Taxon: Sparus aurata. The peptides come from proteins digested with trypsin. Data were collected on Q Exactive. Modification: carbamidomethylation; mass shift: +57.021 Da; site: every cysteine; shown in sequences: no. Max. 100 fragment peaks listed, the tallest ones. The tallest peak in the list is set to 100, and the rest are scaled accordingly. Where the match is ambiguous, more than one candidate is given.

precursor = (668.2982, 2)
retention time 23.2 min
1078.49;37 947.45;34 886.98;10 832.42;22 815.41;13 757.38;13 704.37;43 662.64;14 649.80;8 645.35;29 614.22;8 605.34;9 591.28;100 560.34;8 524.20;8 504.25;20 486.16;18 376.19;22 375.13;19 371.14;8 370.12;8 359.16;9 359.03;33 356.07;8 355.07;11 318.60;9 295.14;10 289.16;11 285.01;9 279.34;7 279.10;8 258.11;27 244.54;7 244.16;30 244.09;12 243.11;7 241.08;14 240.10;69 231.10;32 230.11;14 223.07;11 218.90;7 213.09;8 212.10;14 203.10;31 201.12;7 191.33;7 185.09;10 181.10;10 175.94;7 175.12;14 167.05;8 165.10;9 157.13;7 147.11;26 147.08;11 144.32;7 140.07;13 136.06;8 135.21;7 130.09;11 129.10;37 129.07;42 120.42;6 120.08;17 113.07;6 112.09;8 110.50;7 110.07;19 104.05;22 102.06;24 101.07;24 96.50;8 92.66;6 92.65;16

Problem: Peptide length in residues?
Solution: 11 residues in total.

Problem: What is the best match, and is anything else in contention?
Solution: {"EQMDQISQSNR": 0.90}

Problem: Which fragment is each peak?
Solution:
101.07 → immonium Q
102.06 → a1
104.05 → immonium M
175.12 → y1
201.12 → int(IS)
230.11 → a2
240.10 → b2-H2O
241.08 → b2-NH3
244.09 → int(DQ)
258.11 → b2
289.16 → y2
359.16 → y3-NH3
371.14 → b3-H2O
375.13 → int(QMD)
376.19 → y3
486.16 → b4-H2O
504.25 → y4
591.28 → y5
614.22 → b5-H2O
704.37 → y6
815.41 → y7-NH3
832.42 → y7
947.45 → y8
1078.49 → y9

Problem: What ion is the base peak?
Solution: m/z 591.28 represents y5, namely the last 5 residues (SQSNR), charge 1+.